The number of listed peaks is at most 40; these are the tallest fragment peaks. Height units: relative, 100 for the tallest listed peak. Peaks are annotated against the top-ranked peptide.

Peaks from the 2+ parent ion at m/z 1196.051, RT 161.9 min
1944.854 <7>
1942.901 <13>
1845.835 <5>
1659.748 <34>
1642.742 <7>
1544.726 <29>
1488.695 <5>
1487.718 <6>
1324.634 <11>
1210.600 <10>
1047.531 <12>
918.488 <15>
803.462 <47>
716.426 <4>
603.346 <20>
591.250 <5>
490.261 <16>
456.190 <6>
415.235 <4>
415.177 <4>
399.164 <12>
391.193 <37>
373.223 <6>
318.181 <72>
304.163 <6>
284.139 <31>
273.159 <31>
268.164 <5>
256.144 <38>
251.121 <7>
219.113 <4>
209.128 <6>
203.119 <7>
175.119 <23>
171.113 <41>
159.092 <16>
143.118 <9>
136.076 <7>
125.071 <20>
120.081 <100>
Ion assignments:
* 120.081 = immonium F
* 136.076 = immonium Y
* 143.118 = a2
* 159.092 = immonium W
* 171.113 = b2
* 175.119 = y1
* 219.113 = internal AF
* 256.144 = internal PW-CO
* 284.139 = internal PW
* 304.163 = y2
* 318.181 = b3
* 391.193 = y3
* 399.164 = internal PWN[Deamidated]
* 415.177 = internal MPW
* 456.190 = internal PWN[Deamidated]G
* 490.261 = y4
* 603.346 = y5
* 716.426 = y6
* 803.462 = y7
* 918.488 = y8
* 1047.531 = y9
* 1210.600 = y10
* 1324.634 = y11
* 1544.726 = y13
* 1659.748 = y14
* 1845.835 = y15
Peptide call: VAFMPWN[Deamidated]GYNYEDSILVSER, 99%
Calculated mass: 2390.0889 Da | Species: Proteus mirabilis | Neutral mass: 2390.087 Da

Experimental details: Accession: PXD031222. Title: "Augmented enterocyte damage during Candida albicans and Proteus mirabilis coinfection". The study covers Candida albicans and Proteus mirabilis HI4320. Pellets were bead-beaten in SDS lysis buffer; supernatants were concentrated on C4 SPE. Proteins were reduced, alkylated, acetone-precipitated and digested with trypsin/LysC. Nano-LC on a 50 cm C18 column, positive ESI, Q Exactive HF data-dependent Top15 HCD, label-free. Sample conditions: strain: HI4320; medium: KBM cell culture medium; treatment: none (unconditioned medium); time: 5 h. For digestion, trypsin was used. The peptides were measured on Q Exactive HF.